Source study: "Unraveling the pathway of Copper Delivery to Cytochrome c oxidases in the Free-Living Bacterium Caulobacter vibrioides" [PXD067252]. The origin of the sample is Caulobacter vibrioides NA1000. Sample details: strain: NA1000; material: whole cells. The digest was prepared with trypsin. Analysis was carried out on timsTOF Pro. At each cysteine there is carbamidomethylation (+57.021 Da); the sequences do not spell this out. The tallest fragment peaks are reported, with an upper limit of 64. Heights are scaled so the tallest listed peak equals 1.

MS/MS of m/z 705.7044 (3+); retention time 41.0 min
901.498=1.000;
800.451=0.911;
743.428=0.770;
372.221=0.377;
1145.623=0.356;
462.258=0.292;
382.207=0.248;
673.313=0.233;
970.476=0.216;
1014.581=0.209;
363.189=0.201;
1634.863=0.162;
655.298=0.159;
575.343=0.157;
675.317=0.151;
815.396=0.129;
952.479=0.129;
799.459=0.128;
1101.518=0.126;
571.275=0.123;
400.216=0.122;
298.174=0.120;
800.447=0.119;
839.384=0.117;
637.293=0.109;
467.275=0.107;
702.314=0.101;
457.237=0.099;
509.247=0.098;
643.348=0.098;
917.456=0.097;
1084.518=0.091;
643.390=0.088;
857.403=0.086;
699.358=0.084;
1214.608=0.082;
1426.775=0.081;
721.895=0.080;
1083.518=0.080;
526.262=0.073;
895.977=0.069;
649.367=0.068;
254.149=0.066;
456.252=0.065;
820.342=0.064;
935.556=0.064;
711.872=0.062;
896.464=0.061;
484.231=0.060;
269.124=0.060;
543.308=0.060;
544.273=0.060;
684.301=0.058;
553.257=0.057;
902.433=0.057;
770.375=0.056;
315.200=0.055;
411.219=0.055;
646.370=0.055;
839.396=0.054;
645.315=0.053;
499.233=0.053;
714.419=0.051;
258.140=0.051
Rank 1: GAASIGSEPSIMLTGPALVSEK, probability 99%
Mods: none
Formula: C91H155N23O32S
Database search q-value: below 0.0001
Measured neutral mass: 2114.091 Da
Marked peaks:
901.498=1.000 (y9);
800.451=0.911 (y8);
743.428=0.770 (y7);
372.221=0.377 (y7(2+));
1145.623=0.356 (y11);
462.258=0.292 (y4);
382.207=0.248 (b5-H2O);
673.313=0.233 (b8);
970.476=0.216 (b11);
1014.581=0.209 (y10);
363.189=0.201 (y3);
1634.863=0.162 (?);
655.298=0.159 (b8-H2O);
575.343=0.157 (y5);
675.317=0.151 (?);
815.396=0.129 (?);
952.479=0.129 (b11-H2O);
799.459=0.128 (?);
1101.518=0.126 (b12);
571.275=0.123 (?);
400.216=0.122 (b5);
298.174=0.120 (int PSI);
800.447=0.119 (?);
839.384=0.117 (b10-H2O);
637.293=0.109 (?);
467.275=0.107 (?);
702.314=0.101 (?);
457.237=0.099 (b6);
509.247=0.098 (?);
643.348=0.098 (int PSIMLT);
917.456=0.097 (?);
1084.518=0.091 (b12-H2O M+1);
643.390=0.088 (?);
857.403=0.086 (b10);
699.358=0.084 (?);
1214.608=0.082 (b13);
1426.775=0.081 (?);
721.895=0.080 (y14(2+));
1083.518=0.080 (b12-H2O);
526.262=0.073 (b7-H2O);
895.977=0.069 (?);
649.367=0.068 (?);
254.149=0.066 (?);
456.252=0.065 (?);
820.342=0.064 (?);
935.556=0.064 (?);
711.872=0.062 (?);
896.464=0.061 (?);
484.231=0.060 (?);
269.124=0.060 (b4-H2O);
543.308=0.060 (?);
544.273=0.060 (b7);
684.301=0.058 (?);
553.257=0.057 (?);
902.433=0.057 (?);
770.375=0.056 (b9);
315.200=0.055 (?);
411.219=0.055 (?);
646.370=0.055 (y6);
839.396=0.054 (?);
645.315=0.053 (?);
499.233=0.053 (?);
714.419=0.051 (?);
258.140=0.051 (y2-H2O)